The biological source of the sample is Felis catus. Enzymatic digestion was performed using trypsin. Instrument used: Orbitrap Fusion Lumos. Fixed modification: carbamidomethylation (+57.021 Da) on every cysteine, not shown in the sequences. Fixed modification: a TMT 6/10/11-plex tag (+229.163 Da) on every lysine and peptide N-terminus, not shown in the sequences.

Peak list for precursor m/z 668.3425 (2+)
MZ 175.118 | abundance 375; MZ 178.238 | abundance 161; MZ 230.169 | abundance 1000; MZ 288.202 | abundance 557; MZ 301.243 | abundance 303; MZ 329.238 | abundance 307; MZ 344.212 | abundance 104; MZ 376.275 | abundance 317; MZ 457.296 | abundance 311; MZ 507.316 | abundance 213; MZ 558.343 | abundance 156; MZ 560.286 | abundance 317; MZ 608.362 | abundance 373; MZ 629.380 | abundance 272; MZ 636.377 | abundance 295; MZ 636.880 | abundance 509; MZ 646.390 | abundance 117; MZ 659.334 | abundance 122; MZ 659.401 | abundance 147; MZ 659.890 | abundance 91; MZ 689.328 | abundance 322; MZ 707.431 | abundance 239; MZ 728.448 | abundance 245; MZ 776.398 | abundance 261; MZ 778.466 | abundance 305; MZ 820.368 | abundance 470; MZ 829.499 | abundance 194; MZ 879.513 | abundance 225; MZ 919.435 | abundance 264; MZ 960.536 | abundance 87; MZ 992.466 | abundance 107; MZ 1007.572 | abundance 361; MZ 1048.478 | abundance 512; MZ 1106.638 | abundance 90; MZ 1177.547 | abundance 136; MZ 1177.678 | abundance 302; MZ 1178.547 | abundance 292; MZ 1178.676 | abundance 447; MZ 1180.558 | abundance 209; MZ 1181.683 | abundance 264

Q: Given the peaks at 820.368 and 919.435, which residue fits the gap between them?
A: A residue mass of 99.068, that of valine (V), matches the observed gap of 99.067.

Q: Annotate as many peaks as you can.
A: cleaved tag = 230.169; y2 = 288.202; b7 = 1048.478; b5 = 820.368; y1 = 175.118; b4 = 689.328; b3 = 560.286; b6 = 919.435; y6 = 776.398; prec-H2O^2 = 659.334; y8 = 992.466; b1 = 344.212

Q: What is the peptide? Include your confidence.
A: NTDEMVELR, high
Another precursor seems to contribute: VQTAVTMK, 2+, precursor 668.41. Ions: y1 = 376.275; b2 = 457.296; y2 = 507.316; b3 = 558.343; y3 = 608.362; b4 = 629.380; y4 = 707.431; b5 = 728.448; y5 = 778.466; b6 = 829.499; y6 = 879.513; b7 = 960.536; y7 = 1007.572